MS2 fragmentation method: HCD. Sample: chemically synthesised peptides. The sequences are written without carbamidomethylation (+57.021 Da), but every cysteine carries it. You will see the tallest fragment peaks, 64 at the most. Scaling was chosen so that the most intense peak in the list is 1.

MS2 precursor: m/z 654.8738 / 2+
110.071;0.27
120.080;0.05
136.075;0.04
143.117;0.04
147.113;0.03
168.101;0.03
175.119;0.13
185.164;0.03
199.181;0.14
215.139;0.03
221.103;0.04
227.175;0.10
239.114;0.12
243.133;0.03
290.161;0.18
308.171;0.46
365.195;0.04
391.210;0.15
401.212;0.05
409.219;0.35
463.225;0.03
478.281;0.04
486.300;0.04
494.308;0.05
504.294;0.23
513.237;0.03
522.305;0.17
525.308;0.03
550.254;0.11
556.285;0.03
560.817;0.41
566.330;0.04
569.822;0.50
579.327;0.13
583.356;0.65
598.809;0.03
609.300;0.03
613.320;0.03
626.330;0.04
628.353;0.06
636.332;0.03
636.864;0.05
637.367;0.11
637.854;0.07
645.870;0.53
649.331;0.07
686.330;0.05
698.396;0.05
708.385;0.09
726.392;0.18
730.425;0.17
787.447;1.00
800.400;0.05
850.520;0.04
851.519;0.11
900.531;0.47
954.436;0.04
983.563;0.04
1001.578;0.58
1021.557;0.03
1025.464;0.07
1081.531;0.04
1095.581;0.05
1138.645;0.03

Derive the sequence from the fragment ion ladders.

The precursor at m/z 654.8738, charge 2+, has a neutral mass of 1307.733 Da.

y ions in order from the C-terminus, measured from water plus a proton (19.018):
y1 175.119: +156.101 = R
y? 486.300: +311.181 = a stretch of undetermined residues
y? 583.356: +97.056 = P
y? 730.425: +147.069 = F
y? 787.447: +57.022 = G
y? 900.531: +113.084 = L/I
y? 1001.578: +101.047 = T
y? 1138.645: +137.067 = H
Between the last y ion and the whole peptide (MH+): 170.10 = a gap (could be A + V, or G + L/I, in either order)

b series, N-terminal residue first, counted from a proton (1.007):
b? 308.171: +307.164 = a stretch of undetermined residues
b? 409.219: +101.048 = T
b? 522.305: +113.086 = L/I
b? 579.327: +57.022 = G
b? 726.392: +147.065 = F
b? 1021.557: +295.165 = a stretch of undetermined residues
From: last b ion; to: whole peptide (MH+ - H2O); difference: 269.17 = a gap (could be L/I + R, in either order)

Joining the ladders at b 1021.557 and y 486.300: 198.11 = a gap (could be P + T, in either order)
Joining the ladders at b 1021.557 and y 175.119: 113.07 = L/I

From these steps alone: <gap 170.10>HTLGFP<gap 198.11>LR. L stands for leucine or isoleucine, which have the same mass.

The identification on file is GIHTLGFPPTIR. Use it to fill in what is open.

170.10 Da is GI, whose residues add up to 170.106.
198.11 Da is PT, whose residues add up to 198.100.
The whole peptide comes to 1307.735 Da, against 1307.733 measured.

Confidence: 99%
Labelled peaks:
175.12 → y1
486.30 → y4
583.36 → y5
730.43 → y6
787.45 → y7
900.53 → y8
1001.58 → y9
1138.65 → y10
569.82 → y10(2+)
308.17 → b3
409.22 → b4
522.31 → b5
579.33 → b6
726.39 → b7
1021.56 → b10
566.33 → y5-17
983.56 → y9-18
560.82 → y10-18(2+)
391.21 → b4-18
504.29 → b5-18
708.39 → b7-18
143.12 → a2
494.31 → a5
698.40 → a7
645.87 → precursor-18(2+)
215.14 → internal TL
221.10 → internal HT-18
239.11 → internal HT
110.07 → imm(H)
120.08 → imm(F)